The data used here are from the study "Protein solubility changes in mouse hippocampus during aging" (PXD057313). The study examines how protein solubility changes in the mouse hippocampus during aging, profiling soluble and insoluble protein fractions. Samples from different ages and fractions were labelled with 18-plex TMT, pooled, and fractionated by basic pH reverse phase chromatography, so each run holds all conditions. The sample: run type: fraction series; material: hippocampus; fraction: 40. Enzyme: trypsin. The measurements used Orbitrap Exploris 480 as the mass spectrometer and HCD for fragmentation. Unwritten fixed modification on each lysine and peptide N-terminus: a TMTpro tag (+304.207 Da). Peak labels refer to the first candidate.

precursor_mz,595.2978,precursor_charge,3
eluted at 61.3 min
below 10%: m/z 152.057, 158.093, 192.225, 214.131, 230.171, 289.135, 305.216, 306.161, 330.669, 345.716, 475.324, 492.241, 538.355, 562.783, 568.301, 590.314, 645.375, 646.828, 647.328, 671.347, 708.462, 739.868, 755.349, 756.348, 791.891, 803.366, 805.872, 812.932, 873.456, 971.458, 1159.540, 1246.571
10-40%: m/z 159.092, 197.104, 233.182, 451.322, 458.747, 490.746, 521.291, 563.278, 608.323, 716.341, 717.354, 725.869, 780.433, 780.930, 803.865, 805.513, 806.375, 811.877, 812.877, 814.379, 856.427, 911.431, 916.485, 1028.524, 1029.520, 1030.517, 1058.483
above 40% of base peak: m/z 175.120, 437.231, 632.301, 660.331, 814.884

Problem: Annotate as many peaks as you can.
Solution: 175.120 -> y(1) +R, 306.161 -> y(2) +M, 492.241 -> y(3) +W, 563.278 -> y(4) +A, 660.331 -> y(5) +P, 330.669 -> y(5) 2+, 873.456 -> y(7) +GR, 437.231 -> y(7) 2+, 632.301 -> y(11) 2+, 521.291 -> b(2) +TD, 608.323 -> b(3) +S, 911.431 -> b(6) +TSD, 562.783 -> b(8) 2+ +GR, 646.828 -> b(10) 2+ +PA, 739.868 -> b(11) 2+ +W, 158.093 -> y(1)-NH3, 289.135 -> y(2)-NH3, 856.427 -> y(7)-NH3, 971.458 -> y(8)-NH3, 1058.483 -> y(9)-NH3, 1159.540 -> y(10)-NH3, 1246.571 -> y(11)-NH3, 590.314 -> b(3)-H2O, 214.131 -> int. GR, 159.092 -> immonium W, 305.216 -> cleaved tag, 647.328 -> b(10) 2+ isotope

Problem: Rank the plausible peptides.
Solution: TDSTSDGRPAWMR - 99%

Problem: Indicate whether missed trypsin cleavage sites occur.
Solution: No.